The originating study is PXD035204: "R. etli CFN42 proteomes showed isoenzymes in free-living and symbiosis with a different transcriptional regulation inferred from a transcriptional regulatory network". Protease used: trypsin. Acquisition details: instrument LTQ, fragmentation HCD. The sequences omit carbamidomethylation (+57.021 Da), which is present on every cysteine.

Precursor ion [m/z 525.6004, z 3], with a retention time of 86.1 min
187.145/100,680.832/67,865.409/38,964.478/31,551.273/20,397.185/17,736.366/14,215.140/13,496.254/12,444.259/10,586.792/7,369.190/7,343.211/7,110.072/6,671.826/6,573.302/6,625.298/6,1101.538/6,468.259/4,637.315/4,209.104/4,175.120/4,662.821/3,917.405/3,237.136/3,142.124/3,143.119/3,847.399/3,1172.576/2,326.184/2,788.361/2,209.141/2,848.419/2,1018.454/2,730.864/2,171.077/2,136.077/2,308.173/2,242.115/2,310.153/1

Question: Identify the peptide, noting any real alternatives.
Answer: TISTAHVEYETPAR
Confidence: confident, 99%

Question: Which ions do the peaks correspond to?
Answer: a2 = 187.145, y12++ = 680.832, y7 = 865.409, y8 = 964.478, y9++ = 551.273, int(STAH) = 397.185, y6 = 736.366, b2 = 215.140, y4 = 444.259, y10++ = 586.792, y3 = 343.211, imm(H) = 110.072, y12-H2O++ = 671.826, y5 = 573.302, y9 = 1101.538, y11++ = 637.315, int(AH) = 209.104, y1 = 175.120, int(HV) = 237.136, y7-H2O = 847.399, y10 = 1172.576, y3-NH3 = 326.184, int(HV-CO) = 209.141, imm(Y) = 136.077, int(AHV) = 308.173, int(TAH) = 310.153

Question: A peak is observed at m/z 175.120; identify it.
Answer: The ion observed at m/z 175.120 is y1. It represents the last residue (R), charge 1+.